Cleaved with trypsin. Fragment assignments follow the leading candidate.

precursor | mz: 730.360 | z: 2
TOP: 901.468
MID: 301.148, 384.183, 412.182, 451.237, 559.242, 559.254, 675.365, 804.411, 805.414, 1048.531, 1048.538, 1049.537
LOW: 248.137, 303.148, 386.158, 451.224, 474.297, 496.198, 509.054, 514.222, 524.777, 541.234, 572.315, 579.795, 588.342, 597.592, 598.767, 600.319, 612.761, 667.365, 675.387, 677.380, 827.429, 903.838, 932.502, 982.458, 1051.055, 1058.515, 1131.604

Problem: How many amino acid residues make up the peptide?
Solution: A total of 13 residues.

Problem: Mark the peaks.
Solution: 474.297 -> y4, 588.342 -> y5, 675.387 -> y6, 804.411 -> y7, 901.468 -> y8, 451.237 -> y8^2, 1048.538 -> y9, 524.777 -> y9^2, 412.182 -> b4, 559.254 -> b5, 579.795 -> y10-18^2, 541.234 -> b5-18, 384.183 -> a4, 301.148 -> int TAQ, 1049.537 -> y9+i

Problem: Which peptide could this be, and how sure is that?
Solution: [-17.0265]-QTAQFPESNSLVR
Conf.: near certain, 99%

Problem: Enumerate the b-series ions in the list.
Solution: b4 and b5.

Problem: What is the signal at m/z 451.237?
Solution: The annotation at m/z 451.237 is y8^2, which stands for the last 8 residues (PESNSLVR), charge 2+.

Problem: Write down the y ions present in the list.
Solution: y4, y5, y6, y7, y8 and y9.

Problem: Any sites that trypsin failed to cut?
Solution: No, none.